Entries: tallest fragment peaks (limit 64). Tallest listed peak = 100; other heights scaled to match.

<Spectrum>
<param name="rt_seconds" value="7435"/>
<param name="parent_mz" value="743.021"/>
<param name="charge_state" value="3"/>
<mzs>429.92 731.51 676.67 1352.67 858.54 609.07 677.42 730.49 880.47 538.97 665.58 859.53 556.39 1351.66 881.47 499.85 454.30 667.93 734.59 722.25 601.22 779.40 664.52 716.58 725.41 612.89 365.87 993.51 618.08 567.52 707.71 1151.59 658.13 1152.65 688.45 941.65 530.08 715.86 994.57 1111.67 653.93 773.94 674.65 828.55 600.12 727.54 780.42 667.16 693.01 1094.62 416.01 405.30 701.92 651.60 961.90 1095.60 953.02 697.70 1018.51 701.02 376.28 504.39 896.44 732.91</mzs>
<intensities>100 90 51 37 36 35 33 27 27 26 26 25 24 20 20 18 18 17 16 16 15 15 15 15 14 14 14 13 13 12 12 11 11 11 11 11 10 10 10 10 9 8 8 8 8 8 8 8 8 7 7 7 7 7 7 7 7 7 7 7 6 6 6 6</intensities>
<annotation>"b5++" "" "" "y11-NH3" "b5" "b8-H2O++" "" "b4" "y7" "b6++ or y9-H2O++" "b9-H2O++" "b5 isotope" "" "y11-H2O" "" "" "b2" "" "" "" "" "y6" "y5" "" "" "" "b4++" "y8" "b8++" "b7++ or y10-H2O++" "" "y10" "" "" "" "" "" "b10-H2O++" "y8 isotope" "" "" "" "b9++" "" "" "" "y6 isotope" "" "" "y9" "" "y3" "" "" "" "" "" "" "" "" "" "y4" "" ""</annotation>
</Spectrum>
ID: (tmt)-SHFEQW(diox)GTLTDC(cam)VVMR
How sure: 90%
Elemental formula: C93[13C]4H148N25[15N]O30S2
Monoisotopic mass: 2226.0401 Da
Measured neutral mass: 2226.041 Da
Order not shown by the fragments: S1-H2, F3-E4, V14-R16

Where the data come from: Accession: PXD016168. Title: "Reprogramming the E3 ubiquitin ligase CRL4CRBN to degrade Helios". Organism(s): Homo sapiens. Recorded for this sample: run type: fraction series; strain: Jurkat; material: cells; health: T-cell acute lymphoblastic leukemia cell line; time: 4 hours; tmt channels: vehicle (DMSO) x3, ALV1 1 µM, ALV2 1 µM; fraction: 15. Cleaved with trypsin. Peptides were fragmented with CID and the spectra were recorded on Orbitrap Fusion Lumos. Fragment tolerance: 0.5 m/z.